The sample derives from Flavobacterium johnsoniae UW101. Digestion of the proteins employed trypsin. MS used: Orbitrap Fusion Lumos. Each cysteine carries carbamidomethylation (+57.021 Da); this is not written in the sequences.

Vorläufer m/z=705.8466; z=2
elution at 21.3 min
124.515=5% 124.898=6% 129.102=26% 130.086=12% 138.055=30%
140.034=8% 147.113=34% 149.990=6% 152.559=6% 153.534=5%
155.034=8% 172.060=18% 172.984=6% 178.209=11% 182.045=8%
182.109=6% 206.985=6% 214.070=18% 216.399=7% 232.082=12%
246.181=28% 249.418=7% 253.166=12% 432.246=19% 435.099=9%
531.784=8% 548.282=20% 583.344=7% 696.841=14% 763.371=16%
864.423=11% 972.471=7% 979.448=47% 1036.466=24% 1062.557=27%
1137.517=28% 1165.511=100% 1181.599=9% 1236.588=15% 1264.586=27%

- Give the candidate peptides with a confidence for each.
  LRYDTNTDGEVK
Match confidence: almost certain, 99%

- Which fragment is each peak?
  147.113 → y1
246.181 → y2
432.246 → y4
548.282 → b4
763.371 → b6
864.423 → b7
979.448 → b8
1036.466 → b9
1165.511 → b10
1264.586 → b11
129.102 → y1-H2O
130.086 → y1-NH3
253.166 → b2-NH3
1137.517 → a10
1236.588 → a11
696.841 → precursor-H2O(2+)

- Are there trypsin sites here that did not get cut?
  missed=1; after R2.

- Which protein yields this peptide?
  YD repeat-containing protein (Fjoh_3729, A5FDH8), residues 748 to 759 (not unique: other genes encoding it, 1).

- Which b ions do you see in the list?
  b4, b6, b7, b8, b9, b10 and b11.

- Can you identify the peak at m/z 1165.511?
  The ion at m/z 1165.511 is b10, corresponding to the first 10 residues (LRYDTNTDGE), charge 1+.